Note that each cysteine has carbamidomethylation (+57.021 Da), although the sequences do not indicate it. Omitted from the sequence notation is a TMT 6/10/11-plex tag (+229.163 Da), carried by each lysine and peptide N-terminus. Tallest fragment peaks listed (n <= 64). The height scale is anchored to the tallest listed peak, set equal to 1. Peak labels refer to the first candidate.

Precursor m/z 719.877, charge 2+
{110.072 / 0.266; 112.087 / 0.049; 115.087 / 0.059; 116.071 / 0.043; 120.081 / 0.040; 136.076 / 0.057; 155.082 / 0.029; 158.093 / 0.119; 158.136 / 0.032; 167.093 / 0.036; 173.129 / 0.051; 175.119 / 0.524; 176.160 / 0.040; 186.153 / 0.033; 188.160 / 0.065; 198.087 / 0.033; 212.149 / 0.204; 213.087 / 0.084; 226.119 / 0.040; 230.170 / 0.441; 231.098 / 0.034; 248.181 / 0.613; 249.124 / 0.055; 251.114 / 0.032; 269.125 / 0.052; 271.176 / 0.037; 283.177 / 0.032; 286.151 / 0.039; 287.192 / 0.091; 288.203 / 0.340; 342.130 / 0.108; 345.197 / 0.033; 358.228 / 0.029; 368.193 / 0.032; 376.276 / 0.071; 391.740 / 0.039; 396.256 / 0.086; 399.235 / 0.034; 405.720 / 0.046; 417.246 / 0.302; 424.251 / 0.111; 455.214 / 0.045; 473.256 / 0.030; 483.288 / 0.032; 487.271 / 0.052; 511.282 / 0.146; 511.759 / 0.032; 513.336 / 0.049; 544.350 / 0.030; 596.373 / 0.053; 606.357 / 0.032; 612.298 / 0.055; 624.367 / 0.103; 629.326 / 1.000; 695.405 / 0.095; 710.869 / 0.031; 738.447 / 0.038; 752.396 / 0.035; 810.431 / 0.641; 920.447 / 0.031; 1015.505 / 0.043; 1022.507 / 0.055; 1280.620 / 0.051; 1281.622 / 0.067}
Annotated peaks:
175.12	y1
288.20	y2
417.25	y3
629.33	y5
1015.51	y9
287.19	b1
424.25	b2
511.28	b3
624.37	b4
695.41	b5
810.43	b6
405.72	b6 2+
1022.51	b8
511.76	b8 2+
158.09	y1-NH3
271.18	y2-NH3
399.24	y3-H2O
612.30	y5-NH3
606.36	b4-H2O
396.26	a2
483.29	a3
596.37	a4
710.87	parent-H2O 2+
213.09	int DP
342.13	int PDE
455.21	int PDEL
110.07	imm(H)
112.09	imm(R-NH3)
230.17	tag ion
Putative peptide: GHSLADPDELR
Confidence: near certain
Calculated monoisotopic mass: 1437.7415 Da | Share of listed intensity explained: 69% | Cleavages seen: 9 of 10 | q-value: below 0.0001 | Protein match: Pyruvate dehydrogenase E1 component subunit alpha (pdhA, Q31LU5) | Residues: 263-273 | Protein's organism: Synechococcus elongatus | Measured neutral mass: 1437.739 Da | Order not shown by the fragments: P7-D8

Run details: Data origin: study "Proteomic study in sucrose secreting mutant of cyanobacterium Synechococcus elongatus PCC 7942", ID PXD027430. Sample organism: Synechococcus elongatus PCC 7942 = FACHB-805. Experimental condition: strain: PCC 7942. The protease here was trypsin. The mass spectrometer used for acquisition was Q Exactive HF.